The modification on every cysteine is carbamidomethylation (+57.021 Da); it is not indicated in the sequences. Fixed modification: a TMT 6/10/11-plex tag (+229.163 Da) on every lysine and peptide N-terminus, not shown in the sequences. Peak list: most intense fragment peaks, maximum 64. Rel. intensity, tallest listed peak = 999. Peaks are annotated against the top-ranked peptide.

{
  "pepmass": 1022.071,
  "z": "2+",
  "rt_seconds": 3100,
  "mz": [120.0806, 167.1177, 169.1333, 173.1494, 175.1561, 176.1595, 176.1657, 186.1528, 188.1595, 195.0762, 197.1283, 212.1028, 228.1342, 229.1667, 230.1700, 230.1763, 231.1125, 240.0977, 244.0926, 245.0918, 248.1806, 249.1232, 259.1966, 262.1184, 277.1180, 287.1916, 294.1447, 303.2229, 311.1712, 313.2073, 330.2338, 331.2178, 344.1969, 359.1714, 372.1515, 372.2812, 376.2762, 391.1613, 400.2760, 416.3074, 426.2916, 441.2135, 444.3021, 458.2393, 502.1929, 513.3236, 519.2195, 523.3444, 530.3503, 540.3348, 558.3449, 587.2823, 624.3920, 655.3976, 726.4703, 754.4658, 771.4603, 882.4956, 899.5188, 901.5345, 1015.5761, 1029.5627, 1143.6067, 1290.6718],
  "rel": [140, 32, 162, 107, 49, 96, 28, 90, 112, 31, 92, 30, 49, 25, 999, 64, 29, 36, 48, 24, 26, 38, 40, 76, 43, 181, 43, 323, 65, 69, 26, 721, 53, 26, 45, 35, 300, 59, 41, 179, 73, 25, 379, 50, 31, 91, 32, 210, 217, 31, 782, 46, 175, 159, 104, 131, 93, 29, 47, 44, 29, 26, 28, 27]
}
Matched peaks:
- y1 +K, 376.2762
- y2 +F, 523.3444
- y3 +T, 624.3920
- y4 +F, 771.4603
- y5 +Q, 899.5188
- b1 +T, 331.2178
- b2 +L, 444.3021
- b3 +N, 558.3449
- b4 +P, 655.3976
- b5 +V, 754.4658
- b6 +F, 901.5345
- b7 +N, 1015.5761
- y5-NH3, 882.4956
- b2-H2O, 426.2916
- b3-H2O, 540.3348
- a1, 303.2229
- a2, 416.3074
- a3, 530.3503
- a5, 726.4703
- PV-CO internal, 169.1333
- PV internal, 197.1283
- NP internal, 212.1028
- LN internal, 228.1342
- FT-H2O internal, 231.1125
- NE internal, 244.0926
- FT internal, 249.1232
- FN internal, 262.1184
- NPV internal, 311.1712
- PVF internal, 344.1969
- NEQ internal, 372.1515
- FNE internal, 391.1613
- NPVF internal, 458.2393
- FNEQ internal, 519.2195
- PVFNE internal, 587.2823
- imm(F), 120.0806
- intact tag, 230.1700
Call: TLNPVFNEQFTFK (high)
Elemental formula: C91[13C]8H149N19[15N]2O25 | Calculated monoisotopic mass: 2042.1243 Da | Explained intensity: 81% | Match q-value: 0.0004 | Protein: Synaptotagmin-1 (Syt1, P21707) | Residues: 201-213 | Species: Rattus norvegicus | Precursor neutral mass: 2042.127 Da | Residues the ladder does not order: none

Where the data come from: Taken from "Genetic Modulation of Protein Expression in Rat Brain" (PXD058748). Derived from Rattus norvegicus. Sample details: material: whole brain. Enzyme: trypsin. The mass spectrometer used was Orbitrap Fusion, with HCD as the fragmentation method.